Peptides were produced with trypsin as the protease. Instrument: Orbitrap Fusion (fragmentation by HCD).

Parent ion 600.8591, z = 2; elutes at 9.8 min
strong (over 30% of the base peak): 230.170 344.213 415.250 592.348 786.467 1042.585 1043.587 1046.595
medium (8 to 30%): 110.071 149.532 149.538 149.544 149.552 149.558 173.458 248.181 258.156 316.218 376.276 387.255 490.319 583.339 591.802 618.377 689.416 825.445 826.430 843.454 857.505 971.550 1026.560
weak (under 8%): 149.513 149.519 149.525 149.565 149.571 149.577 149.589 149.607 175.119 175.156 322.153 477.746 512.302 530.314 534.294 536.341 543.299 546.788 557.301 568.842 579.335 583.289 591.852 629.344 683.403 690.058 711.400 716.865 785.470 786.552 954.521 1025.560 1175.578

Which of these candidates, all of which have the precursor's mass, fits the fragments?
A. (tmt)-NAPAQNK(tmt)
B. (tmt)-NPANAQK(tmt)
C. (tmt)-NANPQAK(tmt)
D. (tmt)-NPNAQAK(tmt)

A, sequence (tmt)-NAPAQNK(tmt).

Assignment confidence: very strong
Identified fragments:
376.28: y1
490.32: y2
618.38: y3
689.42: y4
786.47: y5
857.51: y6
344.21: b1
415.25: b2
512.30: b3
583.34: b4
711.40: b5
825.45: b6
316.22: a1
387.26: a2
683.40: a5
591.85: precursor-H2O^2
592.35: precursor-NH3^2
230.17: cleaved tag